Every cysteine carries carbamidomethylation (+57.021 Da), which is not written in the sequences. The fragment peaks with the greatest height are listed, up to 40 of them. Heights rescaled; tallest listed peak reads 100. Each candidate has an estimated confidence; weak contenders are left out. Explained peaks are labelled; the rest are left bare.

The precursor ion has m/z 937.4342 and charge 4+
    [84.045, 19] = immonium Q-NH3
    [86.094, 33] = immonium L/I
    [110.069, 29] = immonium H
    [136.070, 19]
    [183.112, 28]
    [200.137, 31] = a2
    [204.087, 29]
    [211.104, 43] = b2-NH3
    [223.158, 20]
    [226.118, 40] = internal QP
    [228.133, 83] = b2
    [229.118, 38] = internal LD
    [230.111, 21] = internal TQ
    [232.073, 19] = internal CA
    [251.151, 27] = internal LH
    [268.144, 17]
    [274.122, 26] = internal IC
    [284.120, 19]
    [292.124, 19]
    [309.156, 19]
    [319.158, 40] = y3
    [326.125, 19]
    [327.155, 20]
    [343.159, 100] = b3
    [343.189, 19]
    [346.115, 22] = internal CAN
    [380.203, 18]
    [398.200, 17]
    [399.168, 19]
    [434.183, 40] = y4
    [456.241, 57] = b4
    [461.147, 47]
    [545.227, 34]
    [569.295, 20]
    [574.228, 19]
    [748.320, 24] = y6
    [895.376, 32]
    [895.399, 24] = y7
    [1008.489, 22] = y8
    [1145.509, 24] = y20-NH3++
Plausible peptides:
1. NLDLICANDVSQPTQGFNSDNNALHLFWQDGDK (0.90)
Formula: C161H240N46O56S; Calculated monoisotopic mass: 3745.7067 Da; Intensity explained: 64%; Bond coverage: 8 of 32; Protein match: Coenzyme A biosynthesis bifunctional protein CoaBC (coaBC, P0ABQ0)

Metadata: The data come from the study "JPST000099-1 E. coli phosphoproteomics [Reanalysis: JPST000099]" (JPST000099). Organism: Escherichia coli. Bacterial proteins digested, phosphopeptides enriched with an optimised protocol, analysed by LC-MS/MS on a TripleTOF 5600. Conditions of this sample: extract: phosphopeptide enrichment. Proteins were subjected to digestion with trypsin. Recorded on TripleTOF 5600.